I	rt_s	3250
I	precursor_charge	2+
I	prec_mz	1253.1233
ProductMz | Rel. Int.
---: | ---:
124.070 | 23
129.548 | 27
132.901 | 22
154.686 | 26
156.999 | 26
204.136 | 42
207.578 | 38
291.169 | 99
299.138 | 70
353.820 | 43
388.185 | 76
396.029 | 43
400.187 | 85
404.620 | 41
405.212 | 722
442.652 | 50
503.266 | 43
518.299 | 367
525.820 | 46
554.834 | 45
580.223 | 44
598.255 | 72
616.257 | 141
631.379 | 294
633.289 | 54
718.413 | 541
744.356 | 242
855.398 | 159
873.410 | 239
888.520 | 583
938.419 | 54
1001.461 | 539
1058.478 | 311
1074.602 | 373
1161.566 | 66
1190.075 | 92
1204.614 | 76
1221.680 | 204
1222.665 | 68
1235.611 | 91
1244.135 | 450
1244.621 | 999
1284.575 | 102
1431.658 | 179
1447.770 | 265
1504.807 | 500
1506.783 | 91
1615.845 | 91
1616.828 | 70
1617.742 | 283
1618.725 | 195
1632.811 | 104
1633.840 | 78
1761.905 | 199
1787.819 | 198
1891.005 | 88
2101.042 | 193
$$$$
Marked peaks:
- y2, 204.14
- y3, 291.17
- y4, 405.21
- y5, 518.30
- y6, 631.38
- y7, 718.41
- y9, 888.52
- y10, 1074.60
- y11, 1221.68
- y13, 1447.77
- y14, 1504.81
- y15, 1632.81
- y16, 1761.91
- y22++, 1204.61
- b3, 299.14
- b4, 400.19
- b6, 616.26
- b7, 744.36
- b8, 873.41
- b9, 1001.46
- b10, 1058.48
- b12, 1284.58
- b13, 1431.66
- b14, 1617.74
- b16, 1787.82
- b19, 2101.04
- y4-NH3, 388.19
- y15-NH3, 1615.85
- b6-H2O, 598.26
- b8-H2O, 855.40
- parent-H2O++, 1244.14
- parent-NH3++, 1244.62
Candidates, best first:
1. PSNTSEKEQGPEFWGLSLINSGK (99%)
Mods: none
Elemental formula: C110H169N29O38
Calculated mass: 2504.2183 Da
Protein: Zinc finger and SCAN domain-containing protein 20 (ZSCAN20, P17040)
Residues: 262-284
Organism: Homo sapiens
Measured neutral mass: 2504.232 Da
Stretches of unproven order: S2-N3, S5-E6, P11-E12, G15-L16, G22-K23

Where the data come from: This one is from Homo sapiens. Proteolysis: trypsin. The technique used to fragment the peptides was HCD.